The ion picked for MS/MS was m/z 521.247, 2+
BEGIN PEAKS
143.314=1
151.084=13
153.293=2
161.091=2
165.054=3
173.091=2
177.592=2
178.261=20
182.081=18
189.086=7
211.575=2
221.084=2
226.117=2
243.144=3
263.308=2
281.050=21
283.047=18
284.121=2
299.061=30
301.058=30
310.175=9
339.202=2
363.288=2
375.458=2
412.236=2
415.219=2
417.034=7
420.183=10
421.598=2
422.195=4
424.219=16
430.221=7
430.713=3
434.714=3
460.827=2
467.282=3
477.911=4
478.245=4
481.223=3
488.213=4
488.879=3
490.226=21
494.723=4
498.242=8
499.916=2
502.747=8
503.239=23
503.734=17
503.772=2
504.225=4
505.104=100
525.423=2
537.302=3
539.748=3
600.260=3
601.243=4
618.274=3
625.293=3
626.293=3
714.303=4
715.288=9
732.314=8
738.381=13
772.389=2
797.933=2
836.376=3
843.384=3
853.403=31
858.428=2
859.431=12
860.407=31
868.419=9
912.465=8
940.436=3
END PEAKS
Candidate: TSDSNLNKY
Match confidence: 0.99
Protein: Voltage-gated inwardly rectifying potassium channel KCNH7 (KCNH7, Q9NS40) | Residues: 318-326 | Taxon: Homo sapiens | Order taken from the database: S4-N5
What each peak is: b8 (860.407), y7 (853.403), y1 (182.081), y3 (424.219), y6 (738.381), y2 (310.175), b7-17 (715.288), b7 (732.314), b2 (189.086), b8-17(2+) (422.195), b6-17 (601.243), b7-18 (714.303), y4 (537.302), b6-18 (600.260), y7-17 (836.376), b8(2+) (430.713), y8 (940.436), b8-17 (843.384), b6 (618.274), a2 (161.091)

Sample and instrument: Source organism: Homo sapiens. Sample details: material: brain tumor tissue; clinical group: medulloblastoma; extract: HLA class I immunoprecipitation (W6/32). The analysis was done without digesting the sample with a protease. The instrument in this experiment was Orbitrap Fusion Lumos; ions were fragmented by CID.